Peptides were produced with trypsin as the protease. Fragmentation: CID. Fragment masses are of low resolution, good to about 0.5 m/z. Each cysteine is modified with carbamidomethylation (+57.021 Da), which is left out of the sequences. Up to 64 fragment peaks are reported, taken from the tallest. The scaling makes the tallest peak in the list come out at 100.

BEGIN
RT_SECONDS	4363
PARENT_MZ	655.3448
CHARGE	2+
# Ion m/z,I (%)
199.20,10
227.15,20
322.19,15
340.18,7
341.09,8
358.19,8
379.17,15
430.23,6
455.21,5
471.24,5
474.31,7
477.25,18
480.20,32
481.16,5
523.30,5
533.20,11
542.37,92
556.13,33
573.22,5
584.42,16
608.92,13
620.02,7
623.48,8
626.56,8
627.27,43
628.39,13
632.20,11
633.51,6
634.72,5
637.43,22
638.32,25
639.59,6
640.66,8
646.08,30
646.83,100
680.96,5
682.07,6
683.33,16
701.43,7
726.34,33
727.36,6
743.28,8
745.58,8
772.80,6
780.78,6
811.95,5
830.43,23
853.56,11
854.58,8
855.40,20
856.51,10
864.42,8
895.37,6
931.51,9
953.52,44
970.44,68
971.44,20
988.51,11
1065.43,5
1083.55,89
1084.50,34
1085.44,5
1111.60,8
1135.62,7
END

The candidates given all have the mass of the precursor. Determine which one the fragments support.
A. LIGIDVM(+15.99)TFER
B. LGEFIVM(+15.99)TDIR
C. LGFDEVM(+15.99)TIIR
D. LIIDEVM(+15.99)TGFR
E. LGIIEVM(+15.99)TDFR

The answer is D. Series b and y, matched ions: 4 for A, 1 for B, 1 for C, 18 for D and 4 for E.

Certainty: near certain
Assignments:
a2	199.20
b2	227.15
y2 or b3-H2O	322.19
b3	340.18
y3	379.17
b4	455.21
y4	480.20
y4 iso1	481.16
y9-H2O++	533.20
y9++	542.37
b5	584.42
y5	627.27
y5 iso1	628.39
b6	683.33
y6	726.34
y6 iso1	727.36
b7	830.43
y7	855.40
y7 iso1	856.51
b8	931.51
y8	970.44
y8 iso1	971.44
b9	988.51
y9-H2O	1065.43
y9	1083.55
y9 iso1	1084.50
b10	1135.62